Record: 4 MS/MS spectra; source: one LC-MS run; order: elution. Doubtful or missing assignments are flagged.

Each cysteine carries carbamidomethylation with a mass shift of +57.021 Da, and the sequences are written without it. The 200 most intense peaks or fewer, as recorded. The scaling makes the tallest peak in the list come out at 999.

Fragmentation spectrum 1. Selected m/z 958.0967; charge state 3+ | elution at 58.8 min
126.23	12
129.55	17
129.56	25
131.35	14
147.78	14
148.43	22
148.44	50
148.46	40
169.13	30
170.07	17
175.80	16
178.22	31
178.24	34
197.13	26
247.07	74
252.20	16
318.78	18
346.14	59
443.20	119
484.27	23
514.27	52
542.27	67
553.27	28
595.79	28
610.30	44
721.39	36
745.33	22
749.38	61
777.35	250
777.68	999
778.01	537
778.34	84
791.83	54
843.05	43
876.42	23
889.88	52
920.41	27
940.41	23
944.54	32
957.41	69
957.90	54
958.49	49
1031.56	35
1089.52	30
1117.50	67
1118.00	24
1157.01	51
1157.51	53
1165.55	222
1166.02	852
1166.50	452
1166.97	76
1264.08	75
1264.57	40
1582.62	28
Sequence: MDVPVPPEQTPVPQDCYHGN[+0.9840]GQSYR
Match confidence: good, 85%
Lower-ranked matches: anything else (speculative, 15%)
Bonds covered: 10 of 24
Peaks accounted for:
1166.02,y20++
443.20,b4
1264.08,y22++
247.07,b2
1117.50,y19++
542.27,b5
346.14,b3
791.83,y13++
1157.51,y20-H2O++ iso1
514.27,a5
889.88,y15++
1157.01,y20-H2O++
610.30,y5
843.05,y22+++
1582.62,y13
553.27,y4
1118.00,y19++ iso1
940.41,y16++

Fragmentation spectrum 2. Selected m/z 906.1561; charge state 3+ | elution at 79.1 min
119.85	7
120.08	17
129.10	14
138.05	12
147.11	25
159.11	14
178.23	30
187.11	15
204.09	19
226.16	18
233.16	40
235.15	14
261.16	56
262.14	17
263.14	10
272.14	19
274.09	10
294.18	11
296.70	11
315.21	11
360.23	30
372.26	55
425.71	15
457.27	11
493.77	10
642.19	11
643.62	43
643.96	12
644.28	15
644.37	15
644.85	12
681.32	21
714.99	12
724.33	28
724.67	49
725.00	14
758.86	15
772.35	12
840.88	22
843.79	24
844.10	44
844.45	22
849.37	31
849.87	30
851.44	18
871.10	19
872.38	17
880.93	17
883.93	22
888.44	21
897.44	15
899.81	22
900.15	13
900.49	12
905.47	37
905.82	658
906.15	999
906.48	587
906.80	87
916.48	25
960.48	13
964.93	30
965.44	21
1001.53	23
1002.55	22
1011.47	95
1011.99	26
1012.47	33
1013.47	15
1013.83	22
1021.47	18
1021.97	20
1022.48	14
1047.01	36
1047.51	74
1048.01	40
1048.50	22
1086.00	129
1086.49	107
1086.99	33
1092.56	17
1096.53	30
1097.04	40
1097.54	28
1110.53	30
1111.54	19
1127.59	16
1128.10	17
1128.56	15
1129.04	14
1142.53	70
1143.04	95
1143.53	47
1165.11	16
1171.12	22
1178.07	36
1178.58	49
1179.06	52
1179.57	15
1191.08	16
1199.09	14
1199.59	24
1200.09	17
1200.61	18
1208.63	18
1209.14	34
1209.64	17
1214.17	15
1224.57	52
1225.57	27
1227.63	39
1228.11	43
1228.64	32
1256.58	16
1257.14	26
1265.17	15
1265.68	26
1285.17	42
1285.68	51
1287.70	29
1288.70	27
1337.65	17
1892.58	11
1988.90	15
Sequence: SVISFVCRPEVGPTNRPMLISLDK picked at isotope +1
Match confidence: fair, 75%
Lower-ranked matches: anything else (speculative, 25%)
Peaks accounted for:
1285.68,b23++ iso1
1285.17,b23++
1227.63,b22++
1209.14,y21++ iso1
1287.70,y11
1288.70,y11 iso1
1265.68,y22++ iso1
147.11,y1
899.81,prec-H2O+++
1171.12,b21++
1208.63,y21++
120.08,Imm-F
1128.10,b20++ iso1
262.14,y2
1209.64,y21++ iso2
1127.59,b20++
1165.11,y20++
644.37,y11++
1265.17,y22++
187.11,b2
159.11,a2
129.10,y1-H2O
900.15,prec-H2O+++ iso1
900.49,prec-H2O+++ iso2

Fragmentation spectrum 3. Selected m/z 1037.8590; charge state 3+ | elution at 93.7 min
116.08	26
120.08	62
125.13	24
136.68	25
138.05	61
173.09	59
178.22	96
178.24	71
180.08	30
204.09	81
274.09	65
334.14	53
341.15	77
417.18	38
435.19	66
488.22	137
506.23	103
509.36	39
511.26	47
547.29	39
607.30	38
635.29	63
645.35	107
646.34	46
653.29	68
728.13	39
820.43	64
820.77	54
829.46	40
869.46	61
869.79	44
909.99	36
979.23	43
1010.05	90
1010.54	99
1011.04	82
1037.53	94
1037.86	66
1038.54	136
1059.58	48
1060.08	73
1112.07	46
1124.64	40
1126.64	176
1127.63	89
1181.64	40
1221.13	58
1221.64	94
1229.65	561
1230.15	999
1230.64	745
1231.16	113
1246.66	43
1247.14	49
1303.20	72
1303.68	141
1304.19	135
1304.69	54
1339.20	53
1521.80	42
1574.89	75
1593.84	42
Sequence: TAFDAFPDQ[+0.9840]VAIQLNDTHPSLAIPELMR
Match confidence: fair, 80%
Lower-ranked matches: anything else (speculative, 20%)
Peaks accounted for:
1230.15,y22++
1230.64,y22++ iso1
1126.64,y10
1303.68,y23++
488.22,b5-H2O
645.35,y5
506.23,b5
1010.54,y18++ iso1
1010.05,y18++
1127.63,y10 iso1
1060.08,y19++ iso1
653.29,b6
1037.86,prec+++
435.19,b4
635.29,b6-H2O
120.08,Imm-F
173.09,b2
1221.13,y22-H2O++
1339.20,y24++
334.14,AFD internal
1059.58,y19++
646.34,y5 iso1
1246.66,y11-NH3
1593.84,y14
1181.64,y21++
829.46,y7
417.18,b4-H2O

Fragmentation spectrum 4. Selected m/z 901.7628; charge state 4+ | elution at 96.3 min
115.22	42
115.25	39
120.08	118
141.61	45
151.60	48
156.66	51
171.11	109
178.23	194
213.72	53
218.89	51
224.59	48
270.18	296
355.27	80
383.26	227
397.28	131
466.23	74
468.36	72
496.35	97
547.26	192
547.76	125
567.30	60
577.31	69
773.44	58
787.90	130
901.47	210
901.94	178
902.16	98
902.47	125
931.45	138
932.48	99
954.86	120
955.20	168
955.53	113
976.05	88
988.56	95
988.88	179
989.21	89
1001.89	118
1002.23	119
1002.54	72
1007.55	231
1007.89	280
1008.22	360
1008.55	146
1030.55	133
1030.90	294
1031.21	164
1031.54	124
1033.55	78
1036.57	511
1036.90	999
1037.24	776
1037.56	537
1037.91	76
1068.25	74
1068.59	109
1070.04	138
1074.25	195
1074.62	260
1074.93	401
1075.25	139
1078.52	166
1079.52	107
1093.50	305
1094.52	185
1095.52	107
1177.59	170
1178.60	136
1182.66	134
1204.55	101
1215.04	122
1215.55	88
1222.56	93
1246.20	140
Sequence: VAVLISGTGSNLQALIDSTREPSSLAHIVIVISNK picked at isotope +1
Match confidence: good, 90%
Bonds covered: 10 of 34; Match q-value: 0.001
Peaks accounted for:
1036.57,y30+++
1008.22,y29+++ iso2
270.18,b3
1007.89,y29+++ iso1
1007.55,y29+++
383.26,b4
1074.25,y31+++
1008.55,y29+++ iso3
1246.20,y23++
397.28,AVLI internal
954.86,y27+++
171.11,b2
496.35,b5
988.56,y28+++
976.05,y18++
355.27,a4
1033.55,y19++
468.36,a5

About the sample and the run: The protein sample was treated with trypsin for digestion. The peptide ions were fragmented by HCD; the mass spectrometer was Orbitrap Fusion Lumos.